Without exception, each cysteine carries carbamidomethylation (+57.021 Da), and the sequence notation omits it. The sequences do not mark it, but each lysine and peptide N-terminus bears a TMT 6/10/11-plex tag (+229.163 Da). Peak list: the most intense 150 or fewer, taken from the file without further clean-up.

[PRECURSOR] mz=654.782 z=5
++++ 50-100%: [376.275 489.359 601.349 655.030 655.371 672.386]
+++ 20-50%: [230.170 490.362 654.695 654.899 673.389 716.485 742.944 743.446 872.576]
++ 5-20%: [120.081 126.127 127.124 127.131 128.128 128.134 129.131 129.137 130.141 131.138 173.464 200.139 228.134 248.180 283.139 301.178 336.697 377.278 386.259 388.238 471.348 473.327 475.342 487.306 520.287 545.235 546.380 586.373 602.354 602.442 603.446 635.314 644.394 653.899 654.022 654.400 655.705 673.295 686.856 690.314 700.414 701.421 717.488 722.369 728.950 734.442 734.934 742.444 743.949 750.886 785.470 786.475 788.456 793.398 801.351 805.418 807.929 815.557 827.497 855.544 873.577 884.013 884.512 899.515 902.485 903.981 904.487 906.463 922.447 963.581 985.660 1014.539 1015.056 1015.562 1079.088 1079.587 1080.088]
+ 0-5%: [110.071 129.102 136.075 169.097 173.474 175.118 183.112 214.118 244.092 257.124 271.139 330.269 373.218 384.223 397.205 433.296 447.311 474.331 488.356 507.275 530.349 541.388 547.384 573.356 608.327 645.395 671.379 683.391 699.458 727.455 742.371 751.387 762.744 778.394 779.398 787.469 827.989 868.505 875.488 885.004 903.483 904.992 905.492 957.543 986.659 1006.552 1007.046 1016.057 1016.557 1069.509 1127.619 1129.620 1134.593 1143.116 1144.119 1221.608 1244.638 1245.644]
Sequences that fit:
#1 ASVNALNN(deam)LKPANFDQQLGVNIIK [very likely]
Backbone bonds with an ion: 20 of 23
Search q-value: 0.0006
Taxon: Chaetomium thermophilum
Observed mass: 3268.874 Da
Residues whose order the peaks leave open: A1-S2, P11-N13
Peak annotations: b5 = 672.386 | y2 = 489.359 | y1 = 376.275 | b4 = 601.349 | b10++ = 742.944 | y4 = 716.485 | b10++ 13C = 743.446 | whole tag = 230.170 | b5 13C = 673.389 | y6 = 872.576 | y2 13C = 490.362 | internal NN(deam)LK = 700.414 | y3 = 602.442 | reporter ion = 129.137 | reporter ion = 131.138 | b3 = 487.306 | b6 = 785.470 | reporter ion = 130.141 | b15++ 13C = 1015.562 | b4 13C = 602.354 | y1 13C = 377.278 | y4 13C = 717.488 | immonium F = 120.081 | y6 13C = 873.577 | b10++ 13C2 = 743.949 | internal LN-CO = 200.139 | b15++ = 1015.056 | y7 = 985.660 | a5 = 644.394 | internal N(deam)LK = 586.373 | b8 = 1014.539 | internal PANFD = 545.235 | reporter ion = 128.128 | b13++ = 884.013 | b13++ 13C = 884.512 | reporter ion = 127.131 | reporter ion = 128.134 | b16++ = 1079.088 | b2 = 388.238 | reporter ion = 129.131 | reporter ion = 127.124 | y2-H2O = 471.348 | internal NN(deam)LK 13C = 701.421 | internal PANFDQ = 673.295 | reporter ion = 126.127 | internal LN = 228.134 | b7 = 899.515 | b16++ 13C = 1079.587 | internal PAN = 283.139 | b6 13C = 786.475 | b16++ 13C2 = 1080.088 | y5 = 815.557 | y3 13C = 603.446 | y6-NH3 = 855.544 | b15-NH3++ = 1006.552 | b14++ = 957.543 | y7 13C = 986.659 | b13-NH3++ = 875.488 | b15++ 13C2 = 1016.057 | internal LGVN = 384.223 | internal QQ = 257.124 | b17-NH3++ = 1134.593 | b15++ 13C3 = 1016.557 | internal PA = 169.097 | b15-NH3++ 13C = 1007.046 | y4-NH3 = 699.458 | a4 = 573.356 | b9 = 1127.619 | internal VN = 214.118 | internal GVN = 271.139 | internal DQ = 244.092 | a5 13C = 645.395 | b17++ = 1143.116

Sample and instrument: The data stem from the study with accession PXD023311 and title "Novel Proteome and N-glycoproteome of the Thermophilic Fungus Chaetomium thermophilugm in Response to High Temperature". The sample under study is from Thermochaetoides thermophila. The sample: strain: CGMCC 3.17990; material: mycelium; medium: CCM medium; time: 3 days growth; temperature: 30, 50 and 55 °C mixed in one TMT set; fraction: 17. The peptides come from proteins digested with trypsin. The mass spectrometer used was Q Exactive Plus, with HCD as the fragmentation method.